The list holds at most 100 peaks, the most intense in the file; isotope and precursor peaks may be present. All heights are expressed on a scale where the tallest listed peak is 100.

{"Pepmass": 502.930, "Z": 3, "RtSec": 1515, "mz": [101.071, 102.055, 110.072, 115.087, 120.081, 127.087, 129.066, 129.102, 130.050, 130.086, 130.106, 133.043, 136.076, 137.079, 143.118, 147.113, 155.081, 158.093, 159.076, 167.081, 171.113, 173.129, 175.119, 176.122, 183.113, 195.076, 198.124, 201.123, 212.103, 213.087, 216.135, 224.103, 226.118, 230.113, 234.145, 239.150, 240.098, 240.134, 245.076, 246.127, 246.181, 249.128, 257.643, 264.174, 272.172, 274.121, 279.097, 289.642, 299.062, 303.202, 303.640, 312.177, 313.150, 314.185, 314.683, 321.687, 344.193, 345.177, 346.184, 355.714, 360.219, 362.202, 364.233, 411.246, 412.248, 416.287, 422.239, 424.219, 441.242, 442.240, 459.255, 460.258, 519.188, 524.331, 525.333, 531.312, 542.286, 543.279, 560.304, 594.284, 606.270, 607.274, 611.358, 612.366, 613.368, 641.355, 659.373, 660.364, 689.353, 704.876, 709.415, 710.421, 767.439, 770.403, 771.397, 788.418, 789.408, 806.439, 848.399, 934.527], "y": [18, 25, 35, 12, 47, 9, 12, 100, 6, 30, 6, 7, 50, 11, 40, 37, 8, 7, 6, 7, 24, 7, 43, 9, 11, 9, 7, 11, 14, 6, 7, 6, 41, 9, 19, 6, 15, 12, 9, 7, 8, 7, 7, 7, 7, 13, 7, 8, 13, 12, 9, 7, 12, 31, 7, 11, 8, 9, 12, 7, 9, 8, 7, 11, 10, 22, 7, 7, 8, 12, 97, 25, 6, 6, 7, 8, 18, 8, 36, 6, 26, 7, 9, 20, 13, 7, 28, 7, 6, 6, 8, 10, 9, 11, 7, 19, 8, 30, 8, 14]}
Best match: M(ox)GKLC(cam)IEVTPQSK (probable)
Modified residues: oxidation on M1 and carbamidomethylation on C5; Chemical formula: C63H111N17O21S2; Matched intensity: 40%; Bond coverage: 9 of 12; Source protein: ATP-binding cassette sub-family E member 1 (ABCE1, P61221); Protein's organism: Homo sapiens
Fragment annotation:
129.102: y1-H2O
459.255: y4
147.113: y1
560.304: y5
130.086: y1-NH3
659.373: y6
606.270: b5
102.055: imm(E)
460.258: y4 M+1
234.145: y2
788.418: y7
542.286: y5-H2O
101.071: imm(Q)
313.150: int(PQS)
770.403: y7-H2O
345.177: y3-NH3
303.640: b5^2+
848.399: b7
441.242: y4-H2O
362.202: y3
344.193: y3-H2O
543.279: y5-NH3
607.274: b5 M+1
216.135: y2-H2O
133.043: imm(C(cam))
771.397: y7-NH3
167.081: b3^2+
641.355: y6-H2O
130.106: y1-H2O M+1

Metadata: organism=Homo sapiens. Proteome profiling of primary human endothelial cells and fibroblasts activated with interleukin 1-beta, fractionated into secreted, cytoplasmic and nuclear proteins and quantified label-free. This dataset holds the nuclear protein fraction of untreated (control) normal human dermal fibroblasts. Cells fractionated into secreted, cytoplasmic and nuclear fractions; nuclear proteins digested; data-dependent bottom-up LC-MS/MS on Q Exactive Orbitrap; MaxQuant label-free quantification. The sample: material: primary fibroblasts; treatment: untreated control; extract: nuclear protein fraction; method: LC-MS/MS Q Exactive, data-dependent, label-free. enzyme=trypsin. Fragment ions were generated by HCD.